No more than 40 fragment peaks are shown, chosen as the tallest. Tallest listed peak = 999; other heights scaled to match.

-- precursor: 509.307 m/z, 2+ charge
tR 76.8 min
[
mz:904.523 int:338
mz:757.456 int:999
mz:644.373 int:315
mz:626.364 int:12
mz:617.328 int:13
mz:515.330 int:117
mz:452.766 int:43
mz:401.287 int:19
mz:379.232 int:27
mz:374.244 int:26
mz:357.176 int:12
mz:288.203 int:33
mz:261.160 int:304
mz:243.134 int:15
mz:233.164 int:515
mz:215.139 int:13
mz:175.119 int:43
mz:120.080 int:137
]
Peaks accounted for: y1 +R = 175.119; y2 +I = 288.203; y3 +I = 401.287; y4 +N = 515.330; y5 +E = 644.373; y6 +L = 757.456; y6^2 = 379.232; y7 +F = 904.523; y7^2 = 452.766; b2 +IF = 261.160; b3 +L = 374.244; b5 +EN = 617.328; y5-18 = 626.364; a2 = 233.164; internal-LE-28 = 215.139; internal-LE = 243.134; internal-LEN = 357.176; imm F = 120.080
Peptide call: IFLENIIR
Confidence: very strong, 99%
Not ruled out: none
Chemical formula: C48H80N12O12 | Calculated mass: 1016.6019 Da | Share of listed intensity explained: 100% | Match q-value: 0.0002 | Neutral mass: 1016.599 Da

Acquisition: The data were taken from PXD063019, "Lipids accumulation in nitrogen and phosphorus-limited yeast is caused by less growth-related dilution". Organisms in this study: Yarrowia lipolytica and Rhodotorula toruloides. Sample conditions: strain: IFO0880; material: cells; method: label-free data-dependent acquisition, Orbitrap Fusion Lumos. The peptides result from digestion with trypsin. Fragmentation mode: HCD.